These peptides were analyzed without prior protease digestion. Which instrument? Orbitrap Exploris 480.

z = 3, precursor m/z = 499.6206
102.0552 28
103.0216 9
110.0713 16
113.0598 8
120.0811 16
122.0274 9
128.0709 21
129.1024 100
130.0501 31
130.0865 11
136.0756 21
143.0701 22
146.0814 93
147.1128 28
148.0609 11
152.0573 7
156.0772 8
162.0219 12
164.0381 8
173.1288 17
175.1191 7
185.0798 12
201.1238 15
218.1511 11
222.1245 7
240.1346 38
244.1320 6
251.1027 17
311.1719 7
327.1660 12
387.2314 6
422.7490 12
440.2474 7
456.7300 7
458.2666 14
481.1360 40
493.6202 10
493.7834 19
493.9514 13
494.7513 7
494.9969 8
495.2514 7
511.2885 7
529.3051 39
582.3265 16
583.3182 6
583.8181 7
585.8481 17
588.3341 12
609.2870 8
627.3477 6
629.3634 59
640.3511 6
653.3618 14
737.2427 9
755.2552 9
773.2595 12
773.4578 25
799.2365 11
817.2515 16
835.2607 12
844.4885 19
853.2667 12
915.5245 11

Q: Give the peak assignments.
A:
147.1128	y1
218.1511	y2
588.3341	y5
773.4578	y7
387.2314	y7 2+
844.4885	y8
422.7490	y8 2+
915.5245	y9
458.2666	y9 2+
493.7834	y10 2+
529.3051	y11 2+
585.8481	y12 2+
629.3634	y13 2+
240.1346	b2
327.1660	b3
440.2474	b4
511.2885	b5
582.3265	b6
653.3618	b7
583.8181	b12 2+
640.3511	b13 2+
129.1024	y1-H2O
130.0865	y1-NH3
201.1238	y2-NH3
222.1245	b2-H2O
493.6202	prec-H2O 3+
493.9514	prec-NH3 3+
102.0552	imm E

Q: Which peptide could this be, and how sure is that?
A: (pyro)-QKSLAAAAGKQELAK (confident, 99%)